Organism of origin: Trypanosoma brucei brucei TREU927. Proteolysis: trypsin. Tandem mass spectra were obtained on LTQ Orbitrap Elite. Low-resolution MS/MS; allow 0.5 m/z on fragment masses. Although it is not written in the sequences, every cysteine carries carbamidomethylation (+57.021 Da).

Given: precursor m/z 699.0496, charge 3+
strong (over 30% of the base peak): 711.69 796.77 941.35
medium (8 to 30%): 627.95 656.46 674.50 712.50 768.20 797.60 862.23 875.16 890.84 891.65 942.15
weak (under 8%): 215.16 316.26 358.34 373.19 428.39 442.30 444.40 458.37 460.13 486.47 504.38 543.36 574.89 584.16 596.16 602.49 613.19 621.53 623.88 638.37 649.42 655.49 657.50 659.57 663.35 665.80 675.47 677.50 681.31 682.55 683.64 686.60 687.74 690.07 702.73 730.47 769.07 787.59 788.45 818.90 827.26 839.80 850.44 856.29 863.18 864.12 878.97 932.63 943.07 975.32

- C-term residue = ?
  The residue is lysine (K).

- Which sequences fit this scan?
  TITGMGLPPGLTLIAGGGFHGK 99%

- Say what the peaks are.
  711.69: y15²⁺
941.35: y20²⁺
796.77: y17²⁺
890.84: y19²⁺
768.20: y16²⁺
627.95: y20³⁺
862.23: y18²⁺
656.46: b7-H2O
674.50: b7 or b14-H2O²⁺
657.50: b7-H2O 13C
543.36: b6-H2O
730.47: y8
504.38: b5
215.16: b2
850.44: b9-H2O
373.19: b4
316.26: b3